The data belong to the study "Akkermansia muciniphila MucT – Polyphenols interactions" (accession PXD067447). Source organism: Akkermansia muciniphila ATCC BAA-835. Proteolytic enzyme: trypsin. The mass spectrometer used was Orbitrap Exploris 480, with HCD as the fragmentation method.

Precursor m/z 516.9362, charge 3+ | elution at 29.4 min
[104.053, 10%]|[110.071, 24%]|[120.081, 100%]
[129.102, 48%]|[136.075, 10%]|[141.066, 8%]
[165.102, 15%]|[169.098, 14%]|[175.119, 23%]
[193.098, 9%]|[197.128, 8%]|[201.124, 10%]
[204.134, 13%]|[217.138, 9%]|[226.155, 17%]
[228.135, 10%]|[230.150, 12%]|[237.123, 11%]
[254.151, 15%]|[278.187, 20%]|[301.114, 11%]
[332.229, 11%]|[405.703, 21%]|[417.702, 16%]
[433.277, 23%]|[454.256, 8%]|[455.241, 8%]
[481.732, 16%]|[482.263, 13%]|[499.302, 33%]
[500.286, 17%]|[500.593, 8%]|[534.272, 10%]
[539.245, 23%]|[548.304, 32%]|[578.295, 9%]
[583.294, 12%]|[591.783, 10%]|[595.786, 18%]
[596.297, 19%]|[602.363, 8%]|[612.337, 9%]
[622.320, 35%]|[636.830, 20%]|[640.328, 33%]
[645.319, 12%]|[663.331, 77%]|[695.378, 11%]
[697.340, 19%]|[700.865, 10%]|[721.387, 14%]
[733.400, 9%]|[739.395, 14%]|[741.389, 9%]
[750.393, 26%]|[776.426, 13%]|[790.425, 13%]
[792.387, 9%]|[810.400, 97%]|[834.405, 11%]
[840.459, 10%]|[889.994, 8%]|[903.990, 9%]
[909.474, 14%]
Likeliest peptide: GT[Dehydrated]LLDGTVFDDTKGK [0.85] or none of these [0.15]
Mods: dehydration on T2
Bond coverage: 11 of 14
From protein: Peptidyl-prolyl cis-trans isomerase (Amuc_1282, B2URM2)
Position in protein: 174-188
Taxon: Akkermansia muciniphila
Neutral mass: 1547.787 Da
Interpreted peaks: 120.081 -> Imm-F, 129.102 -> y1-H2O, 141.066 -> b2, 197.128 -> int. T[Dehydrated]L, 201.124 -> int. TV, 204.134 -> y2, 226.155 -> a3, 230.150 -> int. TK, 254.151 -> b3, 332.229 -> y3, 405.703 -> y7(2+), 433.277 -> y4, 455.241 -> y8(2+), 482.263 -> b5, 534.272 -> y10(2+), 548.304 -> y5, 591.783 -> y11(2+), 612.337 -> a7, 622.320 -> b7-H2O, 640.328 -> b7, 645.319 -> y6-H2O, 663.331 -> y6, 721.387 -> b8-H2O, 739.395 -> b8, 792.387 -> y7-H2O, 810.400 -> y7, 909.474 -> y8